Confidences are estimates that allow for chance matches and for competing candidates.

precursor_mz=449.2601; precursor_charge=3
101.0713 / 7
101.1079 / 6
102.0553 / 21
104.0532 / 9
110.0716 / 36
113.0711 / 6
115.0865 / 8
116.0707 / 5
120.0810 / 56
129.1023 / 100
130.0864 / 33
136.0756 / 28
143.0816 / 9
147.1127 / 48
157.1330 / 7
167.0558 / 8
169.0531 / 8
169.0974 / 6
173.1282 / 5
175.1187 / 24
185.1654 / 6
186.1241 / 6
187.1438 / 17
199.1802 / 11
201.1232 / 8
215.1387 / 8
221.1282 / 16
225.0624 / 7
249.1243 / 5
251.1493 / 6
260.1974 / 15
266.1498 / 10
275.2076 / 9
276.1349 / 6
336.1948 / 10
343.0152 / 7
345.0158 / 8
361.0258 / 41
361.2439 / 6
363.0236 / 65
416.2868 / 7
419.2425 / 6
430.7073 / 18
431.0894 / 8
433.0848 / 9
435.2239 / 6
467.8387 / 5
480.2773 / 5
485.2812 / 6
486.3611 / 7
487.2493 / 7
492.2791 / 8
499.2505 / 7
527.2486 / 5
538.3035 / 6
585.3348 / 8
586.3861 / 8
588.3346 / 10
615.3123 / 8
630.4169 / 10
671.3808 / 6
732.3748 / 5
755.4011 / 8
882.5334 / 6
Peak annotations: {"147.1127": "y1 +K", "260.1974": "y2 +L", "187.1438": "y3^2 +I", "486.3611": "y4 +L", "882.5334": "y8", "186.1241": "b2 +KG", "430.7073": "b8^2", "487.2493": "b9^2 +L", "129.1023": "y1-H2O", "130.0864": "y1-NH3", "169.0974": "b2-NH3", "101.1079": "a1", "104.0532": "imm. M", "110.0716": "imm. H", "120.0810": "imm. F"}
Proposed peptides:
* KGMFASTHLILK (confidence 0.99)
PTMs: none | Chemical formula: C62H104N16O15S | Theoretical neutral mass: 1344.7588 Da | Mass error: -0.2 ppm | Matched intensity: 42% | Bonds covered: 6 of 11 | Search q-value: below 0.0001 | Protein's organism: Homo sapiens | Order not fixed by the main ion series: K1-G2, M3-F4, A5-H8

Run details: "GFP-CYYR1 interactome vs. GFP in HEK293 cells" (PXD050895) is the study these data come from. Sample: Homo sapiens. Conditions of this sample: strain: HEK293; material: cell lysate; extract: GFP-Trap affinity pull-down. Protease: trypsin. MS instrument: Q Exactive HF-X | fragmentation: HCD.